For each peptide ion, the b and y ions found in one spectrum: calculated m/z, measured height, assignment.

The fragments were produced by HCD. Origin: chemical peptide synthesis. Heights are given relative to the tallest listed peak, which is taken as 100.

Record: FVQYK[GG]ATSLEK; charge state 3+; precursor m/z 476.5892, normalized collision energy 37
• 147.11[45.0%] (y1)
• 247.14[35.0%] (b2)
• 276.16[44.0%] (y2)
• 375.20[33.0%] (b3)
• 389.24[25.0%] (y3)
• 445.75[5.0%] (y7(2+))
• 476.27[51.0%] (y4)
• 527.28[4.0%] (y8(2+))
• 538.27[4.0%] (b4)
• 577.32[62.0%] (y5)
• 648.36[100.0%] (y6)
• 890.49[10.0%] (y7)
• 1053.56[7.0%] (y8)

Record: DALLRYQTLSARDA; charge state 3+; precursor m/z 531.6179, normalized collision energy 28
• 187.07[37.0%] (b2)
• 260.13[2.0%] (y5(2+))
• 300.16[17.0%] (b3)
• 316.67[3.0%] (y6(2+))
• 361.18[2.0%] (y3)
• 413.24[2.0%] (b4)
• 430.73[1.0%] (b7(2+))
• 431.22[1.0%] (y8(2+))
• 432.22[9.0%] (y4)
• 481.26[6.0%] (b8(2+))
• 519.25[70.0%] (y5)
• 569.34[5.0%] (b5)
• 590.81[27.0%] (y10(2+))
• 632.34[18.0%] (y6)
• 647.35[100.0%] (y11(2+))
• 694.89[9.0%] (b12(2+))
• 703.89[84.0%] (y12(2+))
• 732.40[2.0%] (b6)
• 733.38[16.0%] (y7)
• 860.46[5.0%] (b7)
• 961.51[7.0%] (b8)
• 1024.51[1.0%] (y9)

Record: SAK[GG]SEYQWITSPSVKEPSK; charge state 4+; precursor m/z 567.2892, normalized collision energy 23
• 159.08[8.0%] (b2)
• 331.20[3.0%] (y3)
• 390.68[6.0%] (b6(2+))
• 391.56[5.0%] (y11(3+))
• 401.21[11.0%] (b3)
• 436.25[15.0%] (y8(2+))
• 453.58[12.0%] (y12(3+))
• 454.71[13.0%] (b7(2+))
• 479.76[11.0%] (y9(2+))
• 488.25[3.0%] (b4)
• 496.27[6.0%] (y13(3+))
• 530.29[71.0%] (y10(2+))
• 547.75[12.0%] (b8(2+))
• 550.62[3.0%] (y14(3+))
• 586.83[71.0%] (y11(2+))
• 588.34[4.0%] (y5)
• 604.29[4.0%] (b9(2+))
• 617.29[12.0%] (b5)
• 622.65[3.0%] (y16(3+))
• 679.87[100.0%] (y12(2+))
• 703.36[25.0%] (y17(3+))
• 727.04[2.0%] (y18(3+))
• 743.90[7.0%] (y13(2+))
• 780.35[12.0%] (b6)
• 825.43[2.0%] (y14(2+))
• 871.49[7.0%] (y8)
• 908.41[23.0%] (b7)
• 958.52[3.0%] (y9)
• 1059.57[6.0%] (y10)
• 1094.49[10.0%] (b8)

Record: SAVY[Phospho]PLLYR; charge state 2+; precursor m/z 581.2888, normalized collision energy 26
• 159.08[18.0%] (b2)
• 175.12[3.0%] (y1)
• 258.14[21.0%] (b3)
• 331.21[3.0%] (y5(2+))
• 338.18[8.0%] (y2)
• 451.27[6.0%] (y3)
• 452.72[5.0%] (y6(2+))
• 501.17[21.0%] (b4)
• 502.25[100.0%] (y7(2+))
• 537.77[12.0%] (y8(2+))
• 564.35[2.0%] (y4)
• 661.40[96.0%] (y5)
• 711.31[1.0%] (b6)
• 824.40[1.0%] (b7)
• 904.43[54.0%] (y6)
• 1003.50[21.0%] (y7)

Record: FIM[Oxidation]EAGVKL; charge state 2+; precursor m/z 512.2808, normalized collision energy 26
• 132.10[4.0%] (y1)
• 260.20[26.0%] (y2)
• 261.16[35.0%] (b2)
• 359.27[2.0%] (y3)
• 382.20[13.0%] (y7(2+))
• 408.20[16.0%] (b3)
• 416.29[11.0%] (y4)
• 438.75[20.0%] (y8(2+))
• 446.73[3.0%] (b8(2+))
• 487.32[12.0%] (y5)
• 537.24[5.0%] (b4)
• 608.27[4.0%] (b5)
• 616.37[23.0%] (y6)
• 665.30[7.0%] (b6)
• 763.40[100.0%] (y7)
• 876.49[8.0%] (y8)

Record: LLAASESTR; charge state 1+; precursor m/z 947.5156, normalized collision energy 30
• 175.12[100.0%] (y1)
• 227.18[18.0%] (b2)
• 276.17[14.0%] (y2)
• 298.21[24.0%] (b3)
• 363.20[85.0%] (y3)
• 369.25[11.0%] (b4)
• 456.28[14.0%] (b5)
• 721.35[20.0%] (y7)

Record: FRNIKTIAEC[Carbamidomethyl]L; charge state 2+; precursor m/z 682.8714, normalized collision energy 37
• 132.10[12.0%] (y1)
• 292.13[100.0%] (y2)
• 304.18[15.0%] (b2)
• 380.73[11.0%] (b6(2+))
• 418.22[16.0%] (b3)
• 421.18[9.0%] (y3)
• 492.21[6.0%] (y4)
• 531.30[32.0%] (b4)
• 537.31[8.0%] (b9(2+))
• 617.32[5.0%] (b10(2+))
• 659.40[54.0%] (b5)
• 760.45[27.0%] (b6)
• 873.53[33.0%] (b7)
• 944.57[31.0%] (b8)
• 1073.61[55.0%] (b9)

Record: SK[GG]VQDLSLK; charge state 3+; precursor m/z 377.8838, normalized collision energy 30
• 147.11[78.0%] (y1)
• 165.59[3.0%] (b2(2+))
• 230.66[3.0%] (y4(2+))
• 260.20[37.0%] (y2)
• 330.18[59.0%] (b2)
• 347.23[100.0%] (y3)
• 352.20[6.0%] (y6(2+))
• 401.74[5.0%] (y7(2+))
• 429.25[37.0%] (b3)
• 460.31[44.0%] (y4)
• 575.34[77.0%] (y5)
• 672.33[13.0%] (b5)
• 703.40[40.0%] (y6)
• 802.47[28.0%] (y7)